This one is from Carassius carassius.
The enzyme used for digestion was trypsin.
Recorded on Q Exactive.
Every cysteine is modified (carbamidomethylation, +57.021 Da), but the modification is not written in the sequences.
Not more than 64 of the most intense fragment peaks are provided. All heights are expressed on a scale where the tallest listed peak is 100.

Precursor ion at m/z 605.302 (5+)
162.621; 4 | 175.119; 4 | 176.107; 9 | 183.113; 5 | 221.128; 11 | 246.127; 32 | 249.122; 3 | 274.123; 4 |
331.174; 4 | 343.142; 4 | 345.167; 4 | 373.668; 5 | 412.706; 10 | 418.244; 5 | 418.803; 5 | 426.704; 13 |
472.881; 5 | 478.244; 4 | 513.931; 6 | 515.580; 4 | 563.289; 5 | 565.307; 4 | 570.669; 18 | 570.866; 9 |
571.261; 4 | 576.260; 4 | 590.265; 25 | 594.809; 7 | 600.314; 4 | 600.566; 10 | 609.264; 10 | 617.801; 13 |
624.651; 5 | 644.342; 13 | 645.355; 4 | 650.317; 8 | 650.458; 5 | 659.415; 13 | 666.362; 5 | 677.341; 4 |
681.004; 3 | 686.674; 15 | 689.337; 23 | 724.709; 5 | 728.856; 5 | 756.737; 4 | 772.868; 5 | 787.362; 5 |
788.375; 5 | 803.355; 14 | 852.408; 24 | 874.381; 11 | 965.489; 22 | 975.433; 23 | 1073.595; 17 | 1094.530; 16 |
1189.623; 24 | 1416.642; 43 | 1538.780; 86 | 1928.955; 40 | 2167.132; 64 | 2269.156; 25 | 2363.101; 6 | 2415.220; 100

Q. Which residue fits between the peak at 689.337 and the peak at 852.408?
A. That is a gap of 163.071, so it matches tyrosine (Y) (residue mass 163.063).

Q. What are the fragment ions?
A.
- 609.264: y5
- 373.668: y6++ +H
- 803.355: y7 +G
- 874.381: y8 +A
- 975.433: y9 +T
- 1416.642: y13
- 472.881: y13+++
- 772.868: y14++ +K
- 515.580: y14+++
- 624.651: y17+++ +TLL
- 1928.955: y18 +G
- 686.674: y19+++ +E
- 590.265: b5
- 689.337: b6 +V
- 345.167: b6++
- 852.408: b7 +Y
- 426.704: b7++
- 965.489: b8 +L
- 1094.530: b9 +E
- 2415.220: y22-H2O
- 183.113: b2-H2O
- 617.801: b11-H2O++
- 343.142: internal-PNM

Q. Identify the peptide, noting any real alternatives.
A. LSDHHVYLEGTLLKPNMVTAGHSCSQK (prob. 99%)

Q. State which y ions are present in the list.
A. y5, y6, y7, y8, y9, y13, y14, y17, y18 and y19.